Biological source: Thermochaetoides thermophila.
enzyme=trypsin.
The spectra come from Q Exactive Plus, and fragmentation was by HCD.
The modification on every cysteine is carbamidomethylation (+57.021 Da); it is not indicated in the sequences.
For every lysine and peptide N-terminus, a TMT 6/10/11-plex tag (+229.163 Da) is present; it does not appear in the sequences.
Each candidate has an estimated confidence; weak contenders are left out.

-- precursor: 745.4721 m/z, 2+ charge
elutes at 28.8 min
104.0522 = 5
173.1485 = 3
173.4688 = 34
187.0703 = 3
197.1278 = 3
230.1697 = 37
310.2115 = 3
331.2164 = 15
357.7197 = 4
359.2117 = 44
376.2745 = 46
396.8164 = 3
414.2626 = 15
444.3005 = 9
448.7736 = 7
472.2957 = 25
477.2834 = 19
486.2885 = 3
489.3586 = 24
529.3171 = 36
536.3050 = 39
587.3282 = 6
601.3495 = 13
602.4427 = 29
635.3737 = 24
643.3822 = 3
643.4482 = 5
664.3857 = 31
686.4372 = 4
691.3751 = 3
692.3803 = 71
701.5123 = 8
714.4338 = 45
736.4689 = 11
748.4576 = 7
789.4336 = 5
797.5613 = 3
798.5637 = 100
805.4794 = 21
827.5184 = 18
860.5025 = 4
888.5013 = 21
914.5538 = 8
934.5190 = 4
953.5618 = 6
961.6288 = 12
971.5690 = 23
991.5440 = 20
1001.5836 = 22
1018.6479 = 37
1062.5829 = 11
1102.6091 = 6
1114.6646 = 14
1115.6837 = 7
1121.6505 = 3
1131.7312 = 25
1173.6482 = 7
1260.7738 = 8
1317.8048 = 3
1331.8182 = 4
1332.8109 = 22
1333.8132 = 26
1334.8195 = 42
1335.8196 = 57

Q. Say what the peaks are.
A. {"376.2745": "y1", "489.3586": "y2", "602.4427": "y3", "701.5123": "y4", "798.5637": "y5", "961.6288": "y6", "1018.6479": "y7", "1131.7312": "y8", "359.2117": "b1", "472.2957": "b2", "529.3171": "b3", "692.3803": "b4", "789.4336": "b5", "888.5013": "b6", "1001.5836": "b7", "1114.6646": "b8", "331.2164": "a1", "444.3005": "a2", "664.3857": "a4", "860.5025": "a6", "736.4689": "prec-18^2+", "197.1278": "PV internal", "310.2115": "PVL internal", "230.1697": "tag ion"}

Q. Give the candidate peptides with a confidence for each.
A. EIGYPVLLK (high, 99%)

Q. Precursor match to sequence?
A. Referenced to the computed m/z of 745.4733, the error is -1.7 ppm.

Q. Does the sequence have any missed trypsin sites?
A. Zero missed sites.